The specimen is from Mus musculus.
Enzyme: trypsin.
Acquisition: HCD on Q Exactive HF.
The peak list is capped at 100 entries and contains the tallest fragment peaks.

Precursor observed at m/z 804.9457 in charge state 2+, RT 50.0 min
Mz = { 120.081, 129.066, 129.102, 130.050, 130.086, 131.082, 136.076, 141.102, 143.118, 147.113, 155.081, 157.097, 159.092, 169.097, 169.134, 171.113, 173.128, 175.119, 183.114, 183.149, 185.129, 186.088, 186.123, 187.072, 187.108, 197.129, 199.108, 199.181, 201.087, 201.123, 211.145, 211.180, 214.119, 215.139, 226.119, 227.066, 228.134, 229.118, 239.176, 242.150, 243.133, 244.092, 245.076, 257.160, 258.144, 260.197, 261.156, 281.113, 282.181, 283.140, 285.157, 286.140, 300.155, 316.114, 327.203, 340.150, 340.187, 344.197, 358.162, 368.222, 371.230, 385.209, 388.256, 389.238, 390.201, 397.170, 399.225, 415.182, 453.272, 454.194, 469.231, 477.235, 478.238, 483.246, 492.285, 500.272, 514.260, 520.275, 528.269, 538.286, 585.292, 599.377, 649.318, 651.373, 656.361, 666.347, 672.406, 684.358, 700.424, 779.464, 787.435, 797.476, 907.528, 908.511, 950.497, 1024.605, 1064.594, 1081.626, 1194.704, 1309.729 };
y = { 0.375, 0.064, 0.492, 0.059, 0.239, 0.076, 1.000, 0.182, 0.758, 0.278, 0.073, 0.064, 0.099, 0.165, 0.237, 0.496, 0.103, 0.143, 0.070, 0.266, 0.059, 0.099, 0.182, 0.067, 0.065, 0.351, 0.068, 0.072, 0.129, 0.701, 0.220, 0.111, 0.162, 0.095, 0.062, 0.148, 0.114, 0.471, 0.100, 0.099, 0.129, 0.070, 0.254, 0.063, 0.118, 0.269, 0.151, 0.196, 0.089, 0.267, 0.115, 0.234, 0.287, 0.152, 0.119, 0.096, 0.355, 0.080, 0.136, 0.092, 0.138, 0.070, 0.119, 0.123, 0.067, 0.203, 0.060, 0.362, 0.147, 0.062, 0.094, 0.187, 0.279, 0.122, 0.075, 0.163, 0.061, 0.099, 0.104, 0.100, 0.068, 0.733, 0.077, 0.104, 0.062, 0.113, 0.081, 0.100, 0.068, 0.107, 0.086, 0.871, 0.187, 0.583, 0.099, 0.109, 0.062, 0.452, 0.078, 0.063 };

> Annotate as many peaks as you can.
m/z 147.113: y1 +K
m/z 260.197: y2 +L
m/z 389.238: y3 +E
m/z 599.377: y5 +PL
m/z 700.424: y6 +T
m/z 797.476: y7 +P
m/z 1024.605: y9 +VQ
m/z 1081.626: y10 +G
m/z 1194.704: y11 +L
m/z 1309.729: y12 +D
m/z 171.113: b2 +GL
m/z 300.155: b3 +E
m/z 415.182: b4 +D
m/z 528.269: b5 +L
m/z 585.292: b6 +G
m/z 684.358: b7 +V
m/z 129.102: y1-H2O
m/z 130.086: y1-NH3
m/z 371.230: y3-H2O
m/z 779.464: y7-H2O
m/z 907.528: y8-H2O
m/z 908.511: y8-NH3
m/z 1064.594: y10-NH3
m/z 397.170: b4-H2O
m/z 666.347: b7-H2O
m/z 143.118: a2
m/z 500.272: a5
m/z 656.361: a7
m/z 285.157: GVQ internal
m/z 286.140: DLG internal
m/z 340.150: LED-H2O internal
m/z 340.187: PLE internal
m/z 358.162: LED internal
m/z 385.209: DLGV internal
m/z 453.272: PLEL internal
m/z 538.286: PTPLE internal
m/z 651.373: PTPLEL internal

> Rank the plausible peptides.
GLEDLGVQPTPLELK
Estimated confidence: 99%
Close rivals: none

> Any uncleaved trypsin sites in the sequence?
No.

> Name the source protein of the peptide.
NADH dehydrogenase [ubiquinone] 1 alpha subcomplex subunit 9, mitochondrial (Ndufa9, Q9DC69), residues 334 to 348.

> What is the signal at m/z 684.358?
The signal at m/z 684.358 corresponds to b7, namely the first 7 residues (GLEDLGV), charge 1+.